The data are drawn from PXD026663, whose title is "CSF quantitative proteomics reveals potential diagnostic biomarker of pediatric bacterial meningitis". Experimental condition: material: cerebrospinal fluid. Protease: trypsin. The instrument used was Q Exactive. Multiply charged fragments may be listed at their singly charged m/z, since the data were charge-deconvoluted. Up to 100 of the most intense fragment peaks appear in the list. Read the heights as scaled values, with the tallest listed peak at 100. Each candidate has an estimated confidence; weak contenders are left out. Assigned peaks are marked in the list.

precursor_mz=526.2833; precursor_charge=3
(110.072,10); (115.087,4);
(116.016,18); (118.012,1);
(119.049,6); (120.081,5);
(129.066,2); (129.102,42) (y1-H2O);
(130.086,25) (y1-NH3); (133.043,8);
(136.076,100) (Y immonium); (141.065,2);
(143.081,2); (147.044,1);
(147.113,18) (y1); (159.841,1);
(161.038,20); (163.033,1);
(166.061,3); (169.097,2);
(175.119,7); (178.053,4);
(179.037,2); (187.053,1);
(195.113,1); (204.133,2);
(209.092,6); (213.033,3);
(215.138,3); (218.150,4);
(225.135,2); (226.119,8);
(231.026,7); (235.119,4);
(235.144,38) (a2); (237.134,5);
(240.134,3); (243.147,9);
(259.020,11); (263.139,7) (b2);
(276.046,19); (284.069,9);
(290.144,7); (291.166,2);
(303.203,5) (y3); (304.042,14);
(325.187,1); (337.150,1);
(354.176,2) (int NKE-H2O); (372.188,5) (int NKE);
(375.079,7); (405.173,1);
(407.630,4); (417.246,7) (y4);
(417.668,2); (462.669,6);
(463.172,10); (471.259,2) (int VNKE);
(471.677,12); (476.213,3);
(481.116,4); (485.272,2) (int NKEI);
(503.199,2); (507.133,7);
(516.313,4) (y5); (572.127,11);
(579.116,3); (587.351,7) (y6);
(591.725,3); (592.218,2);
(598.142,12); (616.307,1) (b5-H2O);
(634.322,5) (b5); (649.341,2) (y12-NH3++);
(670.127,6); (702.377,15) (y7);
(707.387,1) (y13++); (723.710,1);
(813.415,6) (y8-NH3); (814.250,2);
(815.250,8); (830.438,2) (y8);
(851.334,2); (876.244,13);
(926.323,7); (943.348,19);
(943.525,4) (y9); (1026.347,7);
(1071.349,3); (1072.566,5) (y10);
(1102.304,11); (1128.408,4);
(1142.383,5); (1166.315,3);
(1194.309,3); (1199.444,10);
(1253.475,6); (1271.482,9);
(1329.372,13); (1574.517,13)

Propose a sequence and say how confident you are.
YVNKEIQN[Deamidated]AVNGVK
How sure: 0.99

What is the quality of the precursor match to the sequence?
m/z (calc) = 526.2825; error = +1.5 ppm.

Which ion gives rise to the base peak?
What appears at m/z 136.076 is Y immonium, namely the immonium ion of tyrosine.

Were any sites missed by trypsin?
1 in total, after K4.

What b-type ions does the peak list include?
b2 and b5.